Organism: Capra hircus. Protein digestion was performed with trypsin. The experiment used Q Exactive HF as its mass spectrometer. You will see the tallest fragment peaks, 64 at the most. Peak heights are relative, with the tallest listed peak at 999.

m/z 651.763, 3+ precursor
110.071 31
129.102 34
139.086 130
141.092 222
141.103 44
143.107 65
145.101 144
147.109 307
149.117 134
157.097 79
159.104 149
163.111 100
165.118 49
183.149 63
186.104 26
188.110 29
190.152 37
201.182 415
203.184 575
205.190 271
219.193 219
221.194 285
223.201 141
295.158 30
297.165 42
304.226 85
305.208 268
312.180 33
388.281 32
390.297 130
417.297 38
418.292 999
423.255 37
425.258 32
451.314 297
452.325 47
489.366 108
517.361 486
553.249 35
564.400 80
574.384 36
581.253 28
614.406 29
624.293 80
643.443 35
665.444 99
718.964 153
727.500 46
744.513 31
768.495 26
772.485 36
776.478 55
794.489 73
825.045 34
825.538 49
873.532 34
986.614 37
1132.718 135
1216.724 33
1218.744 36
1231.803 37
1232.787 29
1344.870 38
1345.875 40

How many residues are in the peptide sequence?
It contains 9 residues.

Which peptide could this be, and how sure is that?
(itraq8)-LVPLK(itraq8)ETIK(itraq8)
Confidence: almost certain

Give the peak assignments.
451.31 y_1, 564.40 y_2, 665.44 y_3, 794.49 y_4, 718.96 y_7^2, 768.50 y_8^2, 418.29 b_1, 517.36 b_2, 614.41 b_3, 727.50 b_4, 776.48 y_4-H2O, 390.30 a_1, 489.37 a_2, 643.44 internal PLK(itraq8), 772.49 internal PLK(itraq8)E, 873.53 internal PLK(itraq8)ET, 986.61 internal PLK(itraq8)ETI, 305.21 whole tag

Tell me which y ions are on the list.
y1, y2, y3, y4, y7 and y8.

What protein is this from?
ATP synthase subunit beta (ATP5F1B, A0A8C2SEU8), residues 536 to 544.